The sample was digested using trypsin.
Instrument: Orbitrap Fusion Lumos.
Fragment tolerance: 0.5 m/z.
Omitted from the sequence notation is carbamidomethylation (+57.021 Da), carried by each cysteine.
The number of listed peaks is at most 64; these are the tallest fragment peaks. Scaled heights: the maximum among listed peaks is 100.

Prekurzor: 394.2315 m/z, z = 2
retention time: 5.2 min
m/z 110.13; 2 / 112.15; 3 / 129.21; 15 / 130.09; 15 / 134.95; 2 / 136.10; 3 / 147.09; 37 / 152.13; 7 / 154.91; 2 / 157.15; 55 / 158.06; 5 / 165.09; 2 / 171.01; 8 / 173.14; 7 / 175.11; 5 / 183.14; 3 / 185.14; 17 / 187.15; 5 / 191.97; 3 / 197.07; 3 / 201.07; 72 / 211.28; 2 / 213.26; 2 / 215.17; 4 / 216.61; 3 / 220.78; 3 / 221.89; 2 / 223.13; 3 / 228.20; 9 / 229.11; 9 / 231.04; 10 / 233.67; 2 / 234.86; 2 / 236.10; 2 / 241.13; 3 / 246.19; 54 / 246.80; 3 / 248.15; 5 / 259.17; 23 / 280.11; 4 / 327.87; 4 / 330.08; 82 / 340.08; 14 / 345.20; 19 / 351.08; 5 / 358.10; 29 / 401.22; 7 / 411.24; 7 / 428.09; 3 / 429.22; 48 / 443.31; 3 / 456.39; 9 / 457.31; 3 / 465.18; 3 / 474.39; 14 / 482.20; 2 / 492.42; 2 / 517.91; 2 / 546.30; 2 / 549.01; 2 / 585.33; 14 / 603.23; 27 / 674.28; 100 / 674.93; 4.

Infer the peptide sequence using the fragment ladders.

The uncharged mass of the precursor at m/z 394.2315 (2+) is 786.448 Da.

Reading from the C-terminal end, the y series starts at water plus a proton (19.018):
y1 147.09: +128.07 = K/Q
y2 246.19: +99.10 = V
y3 345.20: +99.01 = V
y4 474.39: +129.19 = E
y5 603.23: +128.84 = E
y6 674.28: +71.05 = A
MH+ exceeds the last y ion by 113.18, corresponding to L/I

Series: b; read from: N-terminus; start: a proton (1.007):
b2 185.14: +184.13 = perhaps A + L/I, or P + S (order unknown)
b4 443.31: +258.17 = a gap consistent with E + E
Last b ion to whole peptide (MH+, less water): 326.14 = a gap consistent with Y + Y

This spectrum was matched to IAEEVVK, which has a computed mass of 786.449 Da. The masses do not tell L from I or K from Q, so that choice is not read from the ladders.

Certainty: 99%
Fragment matches: 147.09 y1 | 157.15 a2 | 185.14 b2 | 228.20 y2-H2O | 229.11 y2-NH3 | 246.19 y2 | 345.20 y3 | 443.31 b4 | 474.39 y4 | 585.33 y5-H2O | 603.23 y5 | 674.28 y6